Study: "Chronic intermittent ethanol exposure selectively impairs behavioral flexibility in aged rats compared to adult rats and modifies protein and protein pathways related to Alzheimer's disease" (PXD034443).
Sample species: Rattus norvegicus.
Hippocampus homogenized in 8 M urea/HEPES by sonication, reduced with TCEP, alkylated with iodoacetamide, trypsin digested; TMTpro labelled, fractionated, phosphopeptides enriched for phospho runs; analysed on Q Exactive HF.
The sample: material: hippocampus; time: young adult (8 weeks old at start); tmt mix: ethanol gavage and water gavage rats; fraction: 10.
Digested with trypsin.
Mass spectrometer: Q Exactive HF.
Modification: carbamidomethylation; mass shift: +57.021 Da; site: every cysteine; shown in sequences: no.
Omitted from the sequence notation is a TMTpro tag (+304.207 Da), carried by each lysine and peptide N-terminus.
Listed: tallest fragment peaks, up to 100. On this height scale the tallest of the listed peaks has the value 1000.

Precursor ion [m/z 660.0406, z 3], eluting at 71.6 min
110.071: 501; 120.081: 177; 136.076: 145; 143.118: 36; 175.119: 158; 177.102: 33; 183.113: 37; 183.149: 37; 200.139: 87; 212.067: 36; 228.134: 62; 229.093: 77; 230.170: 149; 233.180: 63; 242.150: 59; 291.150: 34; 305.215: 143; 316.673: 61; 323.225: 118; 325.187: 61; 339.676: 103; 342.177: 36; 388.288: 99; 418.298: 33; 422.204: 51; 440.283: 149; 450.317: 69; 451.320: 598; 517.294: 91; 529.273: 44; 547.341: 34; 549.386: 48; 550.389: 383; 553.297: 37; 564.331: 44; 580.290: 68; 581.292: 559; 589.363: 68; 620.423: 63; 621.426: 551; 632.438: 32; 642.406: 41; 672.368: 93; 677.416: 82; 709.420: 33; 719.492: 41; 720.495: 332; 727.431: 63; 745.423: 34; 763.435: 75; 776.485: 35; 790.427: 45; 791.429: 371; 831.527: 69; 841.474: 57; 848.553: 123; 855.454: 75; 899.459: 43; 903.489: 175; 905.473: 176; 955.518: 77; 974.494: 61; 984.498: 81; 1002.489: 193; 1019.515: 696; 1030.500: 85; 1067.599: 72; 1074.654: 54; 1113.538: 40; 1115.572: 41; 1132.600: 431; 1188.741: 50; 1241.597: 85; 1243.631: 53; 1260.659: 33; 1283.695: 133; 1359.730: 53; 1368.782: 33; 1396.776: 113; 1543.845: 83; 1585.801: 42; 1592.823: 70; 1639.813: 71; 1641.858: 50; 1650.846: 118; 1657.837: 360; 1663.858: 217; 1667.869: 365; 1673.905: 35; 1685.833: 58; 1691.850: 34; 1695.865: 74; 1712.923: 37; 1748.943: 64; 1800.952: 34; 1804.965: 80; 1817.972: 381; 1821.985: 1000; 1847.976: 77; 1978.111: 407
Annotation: {"Imm-F": 120.081, "y1": 175.119, "whole tag": 305.215, "y4-H2O": 564.331, "b2-NH3": 848.553, "y6": 855.454, "y7": 984.498, "y8": 1113.538, "y9": 1241.597, "b5": 1283.695, "a6": 1368.782, "b6": 1396.776, "b7": 1543.845, "precursor": 1978.111}
ID: KQEECLFFLR
Confidence: 0.90
PTMs: only the fixed ones; Matched intensity: 13%; Cleavages seen: 8 of 9; Neutral mass: 1977.100 Da; Order not fixed by the main ion series: F8-L9
Apparently also in the isolation window: M[Oxidation]EPLNNLQVAVK [z=3] - y1 451.320, y2 550.389, b2 581.292, y3 621.426, y4 720.495, b4 791.429, b5 905.473, b6 1019.515, b7 1132.600, b8 1260.659, b9 1359.730